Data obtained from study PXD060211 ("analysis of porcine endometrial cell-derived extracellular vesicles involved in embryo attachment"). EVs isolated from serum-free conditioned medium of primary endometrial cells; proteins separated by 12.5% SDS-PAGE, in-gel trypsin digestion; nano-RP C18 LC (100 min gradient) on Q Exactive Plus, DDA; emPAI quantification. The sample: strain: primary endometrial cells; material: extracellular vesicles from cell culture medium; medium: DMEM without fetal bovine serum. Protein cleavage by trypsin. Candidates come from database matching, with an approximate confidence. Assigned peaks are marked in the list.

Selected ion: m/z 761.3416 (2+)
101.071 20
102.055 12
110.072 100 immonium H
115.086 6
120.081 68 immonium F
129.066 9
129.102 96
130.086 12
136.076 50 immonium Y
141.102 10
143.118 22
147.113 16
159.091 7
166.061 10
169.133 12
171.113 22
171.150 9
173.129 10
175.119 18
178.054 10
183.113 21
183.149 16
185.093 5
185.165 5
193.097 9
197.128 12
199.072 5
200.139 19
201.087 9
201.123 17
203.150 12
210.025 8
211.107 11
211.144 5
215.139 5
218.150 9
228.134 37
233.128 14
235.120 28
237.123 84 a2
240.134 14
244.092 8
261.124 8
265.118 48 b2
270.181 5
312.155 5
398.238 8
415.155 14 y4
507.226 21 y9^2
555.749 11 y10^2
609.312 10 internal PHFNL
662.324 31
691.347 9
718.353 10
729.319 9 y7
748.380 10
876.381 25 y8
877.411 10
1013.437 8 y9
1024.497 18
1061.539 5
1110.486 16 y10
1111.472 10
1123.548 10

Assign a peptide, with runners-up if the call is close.
1. TYFPHFNLSHGSD - high

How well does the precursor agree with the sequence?
The mass error is +0.1 ppm, as the calculated m/z is 761.3415.